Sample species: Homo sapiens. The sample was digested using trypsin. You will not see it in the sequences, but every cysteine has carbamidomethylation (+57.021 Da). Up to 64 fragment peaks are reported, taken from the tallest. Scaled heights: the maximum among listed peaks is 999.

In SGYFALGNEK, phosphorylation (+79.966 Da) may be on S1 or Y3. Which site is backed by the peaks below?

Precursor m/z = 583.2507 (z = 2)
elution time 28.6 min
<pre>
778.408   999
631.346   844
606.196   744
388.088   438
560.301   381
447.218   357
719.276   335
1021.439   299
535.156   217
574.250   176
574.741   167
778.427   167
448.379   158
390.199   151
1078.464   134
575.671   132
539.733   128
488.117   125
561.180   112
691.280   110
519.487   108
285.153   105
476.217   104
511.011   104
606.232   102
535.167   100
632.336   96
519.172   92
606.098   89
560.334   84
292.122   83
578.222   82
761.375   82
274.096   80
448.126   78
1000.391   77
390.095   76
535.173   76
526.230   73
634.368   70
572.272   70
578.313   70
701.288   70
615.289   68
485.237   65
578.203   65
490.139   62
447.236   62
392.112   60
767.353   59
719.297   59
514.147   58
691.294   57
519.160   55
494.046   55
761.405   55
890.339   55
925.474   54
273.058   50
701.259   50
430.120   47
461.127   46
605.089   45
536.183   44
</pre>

The assignment to Y3 agrees with y9^2 at 539.733, y8 at 1021.439 and y9 at 1078.464, while the assignment to S1 does not. The site turns out to be Y3: SGY(+79.97)FALGNEK.

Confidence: 99%
Matched peaks:
* 285.153 = internal-LGN
* 388.088 = b3
* 390.199 = y3
* 447.218 = y4
* 448.126 = internal-GY(+79.97)F
* 519.160 = internal-GY(+79.97)FA
* 535.156 = b4
* 539.733 = y9^2
* 560.301 = y5
* 574.250 = parent-H2O^2
* 574.741 = parent-NH3^2
* 578.203 = a5
* 606.196 = b5
* 631.346 = y6
* 691.280 = a6
* 701.259 = b6-H2O
* 719.276 = b6
* 761.375 = y7-NH3
* 778.408 = y7
* 890.339 = b8
* 1021.439 = y8
* 1078.464 = y9